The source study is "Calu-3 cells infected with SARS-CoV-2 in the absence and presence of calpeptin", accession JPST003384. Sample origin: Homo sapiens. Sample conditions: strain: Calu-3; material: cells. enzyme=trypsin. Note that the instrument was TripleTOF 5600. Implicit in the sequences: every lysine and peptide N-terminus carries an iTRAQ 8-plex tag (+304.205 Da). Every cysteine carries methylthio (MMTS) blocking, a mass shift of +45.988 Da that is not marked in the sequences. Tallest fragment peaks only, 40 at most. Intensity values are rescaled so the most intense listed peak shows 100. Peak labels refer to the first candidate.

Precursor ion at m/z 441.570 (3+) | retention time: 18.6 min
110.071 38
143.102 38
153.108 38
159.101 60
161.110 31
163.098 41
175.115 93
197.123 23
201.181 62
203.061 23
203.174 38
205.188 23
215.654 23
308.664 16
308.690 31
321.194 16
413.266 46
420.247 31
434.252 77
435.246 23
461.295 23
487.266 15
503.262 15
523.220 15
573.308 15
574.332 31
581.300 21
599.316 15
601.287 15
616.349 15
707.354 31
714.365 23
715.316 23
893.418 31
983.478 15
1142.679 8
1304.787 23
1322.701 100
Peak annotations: 616.349 y(5); 434.252 b(1) +E; 707.354 b(4) +ASD; 893.418 b(6) +GE; 413.266 y(3)-NH3; 599.316 y(5)-NH3; 714.365 y(6)-NH3; 1322.701 prec
Putative peptide: EASDGEVRR (confidence 90%)
Molecular formula: C46[13C]7H91N18[15N]O20; Monoisotopic mass: 1321.6893 Da; Backbone bonds with an ion: 3 of 8; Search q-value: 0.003; Order not fixed by the main ion series: A2-D4, G5-E6, V7-R9